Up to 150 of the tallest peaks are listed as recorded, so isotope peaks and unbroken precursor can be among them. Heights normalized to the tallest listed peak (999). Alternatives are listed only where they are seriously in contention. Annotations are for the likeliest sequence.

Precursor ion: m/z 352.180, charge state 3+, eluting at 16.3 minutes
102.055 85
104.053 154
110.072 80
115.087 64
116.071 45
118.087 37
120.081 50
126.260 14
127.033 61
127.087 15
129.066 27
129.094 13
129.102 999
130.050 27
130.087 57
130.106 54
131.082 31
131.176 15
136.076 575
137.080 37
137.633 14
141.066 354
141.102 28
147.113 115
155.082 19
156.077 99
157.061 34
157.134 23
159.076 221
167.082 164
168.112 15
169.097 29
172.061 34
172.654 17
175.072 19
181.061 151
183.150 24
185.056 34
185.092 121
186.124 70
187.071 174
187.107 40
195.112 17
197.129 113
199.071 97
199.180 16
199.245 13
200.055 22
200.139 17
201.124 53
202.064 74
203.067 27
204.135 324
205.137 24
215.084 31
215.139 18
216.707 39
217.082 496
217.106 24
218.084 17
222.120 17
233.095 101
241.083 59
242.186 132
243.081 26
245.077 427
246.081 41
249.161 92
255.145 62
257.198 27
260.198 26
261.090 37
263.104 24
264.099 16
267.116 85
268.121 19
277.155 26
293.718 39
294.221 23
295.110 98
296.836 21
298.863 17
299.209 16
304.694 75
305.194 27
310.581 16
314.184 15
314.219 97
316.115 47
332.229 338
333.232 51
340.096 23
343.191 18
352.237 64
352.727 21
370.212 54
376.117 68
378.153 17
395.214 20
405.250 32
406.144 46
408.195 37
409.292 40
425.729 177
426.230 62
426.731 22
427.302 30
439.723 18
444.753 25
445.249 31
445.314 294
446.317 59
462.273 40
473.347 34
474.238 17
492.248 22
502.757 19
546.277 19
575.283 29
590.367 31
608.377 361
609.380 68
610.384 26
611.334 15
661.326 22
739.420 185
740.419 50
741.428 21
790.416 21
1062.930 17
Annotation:
mz,ion
147.113,y1
204.135,y2
332.229,y3
445.314,y4
608.377,y5
304.694,y5 2+
739.420,y6
370.212,y6 2+
492.248,y8 2+
187.071,b2
316.115,b3
129.102,y1-H2O
130.087,y1-NH3
186.124,y2-H2O
187.107,y2-NH3
314.219,y3-H2O
427.302,y4-H2O
425.729,y7-H2O 2+
159.076,a2
299.209,internal LKG
376.117,internal DEM
405.250,internal YLK
408.195,internal MYL
462.273,internal YLKG
102.055,imm E
104.053,imm M
136.076,imm Y
130.106,y1-H2O iso1
137.080,imm Y iso1
205.137,y2 iso1
305.194,y5 2+ iso1
333.232,y3 iso1
426.230,y7-H2O 2+ iso1
426.731,y7-H2O 2+ iso2
446.317,y4 iso1
609.380,y5 iso1
610.384,y5 iso2
740.419,y6 iso1
741.428,y6 iso2
Likeliest peptide: ADEMYLKGK
Match confidence: 99%
PTMs: none | Molecular formula: C46H75N11O15S | Calculated mass: 1053.5165 Da | Share of listed intensity explained: 52% | Bond coverage: 8 of 8 | Precursor neutral mass: 1053.518 Da

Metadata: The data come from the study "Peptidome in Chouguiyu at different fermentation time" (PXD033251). Sample organism: Siniperca chuatsi. Recorded for this sample: material: fermented fish (Chouguiyu); treatment: spontaneous fermentation; time: 8 days fermentation; extract: peptide extract (0.01 M HCl, ethanol deproteinised). The samples were not digested with a protease. These are HCD spectra acquired on Q Exactive HF.